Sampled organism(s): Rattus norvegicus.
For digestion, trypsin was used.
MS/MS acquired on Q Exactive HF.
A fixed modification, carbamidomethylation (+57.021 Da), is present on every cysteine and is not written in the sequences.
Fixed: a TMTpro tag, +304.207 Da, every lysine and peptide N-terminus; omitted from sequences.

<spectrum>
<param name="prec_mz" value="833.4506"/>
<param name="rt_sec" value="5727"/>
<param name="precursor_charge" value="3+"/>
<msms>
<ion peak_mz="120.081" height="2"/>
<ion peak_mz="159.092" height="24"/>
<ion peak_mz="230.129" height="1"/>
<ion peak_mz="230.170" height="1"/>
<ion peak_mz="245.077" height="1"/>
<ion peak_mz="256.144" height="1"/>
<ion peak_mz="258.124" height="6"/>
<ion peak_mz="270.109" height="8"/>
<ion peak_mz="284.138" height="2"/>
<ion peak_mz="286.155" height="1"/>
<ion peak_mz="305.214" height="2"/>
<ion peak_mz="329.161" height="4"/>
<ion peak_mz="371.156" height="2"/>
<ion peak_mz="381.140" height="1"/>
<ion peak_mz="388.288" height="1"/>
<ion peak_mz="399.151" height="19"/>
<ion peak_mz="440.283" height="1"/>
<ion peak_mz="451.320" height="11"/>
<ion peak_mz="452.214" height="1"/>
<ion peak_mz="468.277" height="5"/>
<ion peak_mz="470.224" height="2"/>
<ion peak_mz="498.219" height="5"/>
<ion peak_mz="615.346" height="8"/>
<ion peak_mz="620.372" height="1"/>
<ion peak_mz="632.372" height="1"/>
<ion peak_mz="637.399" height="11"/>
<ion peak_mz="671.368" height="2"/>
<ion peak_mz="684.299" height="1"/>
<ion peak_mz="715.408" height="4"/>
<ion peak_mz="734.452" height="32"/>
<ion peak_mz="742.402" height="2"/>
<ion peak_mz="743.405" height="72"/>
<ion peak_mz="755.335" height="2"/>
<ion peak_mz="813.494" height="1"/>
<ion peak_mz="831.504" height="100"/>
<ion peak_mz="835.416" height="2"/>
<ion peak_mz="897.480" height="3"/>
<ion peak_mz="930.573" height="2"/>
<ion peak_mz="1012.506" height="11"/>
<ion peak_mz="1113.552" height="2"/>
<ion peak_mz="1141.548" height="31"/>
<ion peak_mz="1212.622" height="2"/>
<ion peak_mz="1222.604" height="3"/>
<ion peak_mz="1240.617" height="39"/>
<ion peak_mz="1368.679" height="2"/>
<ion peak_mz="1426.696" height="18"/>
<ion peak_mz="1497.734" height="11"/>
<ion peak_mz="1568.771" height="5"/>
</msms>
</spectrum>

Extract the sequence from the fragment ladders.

Converting the precursor at m/z 833.4506 (3+) to neutral mass gives 2497.330 Da.

Starting from water plus a proton (19.018), the y series reads from the C-terminus:
y1 451.320: +432.302 = K(+304.21)
y2 637.399: +186.079 = W
y3 734.452: +97.053 = P
y4 831.504: +97.052 = P
y5 930.573: +99.069 = V
From the final y ion to the whole peptide (MH+): 1567.76 = unidentified residues

b-ion ladder, read starting at the N-terminus, from a single proton (1.007):
b1 468.277: +467.270 = Y with the terminal +304.21
b2 615.346: +147.069 = F
b3 743.405: +128.059 = Q
b5 897.480: +154.075 = a gap that fits G + P (order open)
b6 1012.506: +115.026 = D
b7 1141.548: +129.042 = E
b8 1240.617: +99.069 = V
b9 1426.696: +186.079 = W
b10 1497.734: +71.038 = A
b11 1568.771: +71.037 = A

That gives YFQ{154.075}DEVWAAVPPWK; these steps do not settle the rest.

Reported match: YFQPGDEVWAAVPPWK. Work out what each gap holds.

- PG: calculated 154.074, observed 154.075
Its calculated mass is 2497.329 Da, and the precursor gives 2497.330.

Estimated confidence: very strong, 99%
Peaks accounted for: 120.081 [imm(F)] | 159.092 [imm(W)] | 230.129 [int. WA-CO] | 245.077 [int. DE] | 256.144 [int. PW-CO] | 258.124 [int. WA] | 270.109 [int. PGD] | 284.138 [int. PW] | 286.155 [int. VW] | 305.214 [cleaved tag] | 329.161 [int. WAA] | 399.151 [int. PGDE] | 440.283 [a1] | 451.320 [y1] | 468.277 [b1] | 498.219 [int. PGDEV] | 615.346 [b2] | 620.372 [y2-NH3] | 637.399 [y2] | 684.299 [int. PGDEVW] | 715.408 [a3] | 734.452 [y3] | 743.405 [b3] | 813.494 [y4-H2O] | 831.504 [y4] | 897.480 [b5] | 930.573 [y5] | 1012.506 [b6] | 1113.552 [a7] | 1141.548 [b7] | 1212.622 [a8] | 1222.604 [b8-H2O] | 1240.617 [b8] | 1426.696 [b9] | 1497.734 [b10] | 1568.771 [b11]